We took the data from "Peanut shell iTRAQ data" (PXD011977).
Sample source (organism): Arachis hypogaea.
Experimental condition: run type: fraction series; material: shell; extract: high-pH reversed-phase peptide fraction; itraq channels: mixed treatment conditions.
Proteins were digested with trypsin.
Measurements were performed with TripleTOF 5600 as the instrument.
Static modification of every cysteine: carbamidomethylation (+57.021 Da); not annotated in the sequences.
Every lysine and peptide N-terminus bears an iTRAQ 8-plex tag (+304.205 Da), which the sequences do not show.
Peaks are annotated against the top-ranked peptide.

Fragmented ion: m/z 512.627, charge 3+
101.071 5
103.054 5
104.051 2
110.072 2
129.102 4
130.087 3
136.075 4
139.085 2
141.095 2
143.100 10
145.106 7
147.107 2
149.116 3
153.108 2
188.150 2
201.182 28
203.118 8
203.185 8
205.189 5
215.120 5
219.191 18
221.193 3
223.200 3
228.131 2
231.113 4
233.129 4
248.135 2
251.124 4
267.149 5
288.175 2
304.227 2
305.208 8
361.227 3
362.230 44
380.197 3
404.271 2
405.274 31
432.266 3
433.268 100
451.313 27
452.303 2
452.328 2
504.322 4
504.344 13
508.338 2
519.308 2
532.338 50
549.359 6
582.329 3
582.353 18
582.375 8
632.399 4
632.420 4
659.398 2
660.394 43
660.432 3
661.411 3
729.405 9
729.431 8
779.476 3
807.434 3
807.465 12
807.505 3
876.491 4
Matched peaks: 433.268: b2; 532.338: b3; 362.230: b1; 660.394: b4; 405.274: a2; 451.313: y1; 582.353: y2; 504.344: a3; 807.465: b5; 729.431: y3; 305.208: tag ion; 101.071: immonium Q; 632.399: a4; 876.491: y4; 779.476: a5; 228.131: internal VQ; 104.051: immonium M
Sequence: GAVQFFMK 99%
PTMs: only the fixed ones
Chemical formula: C58[13C]14H114N16[15N]2O16S
Monoisotopic mass: 1534.8791 Da
Matched intensity: 64%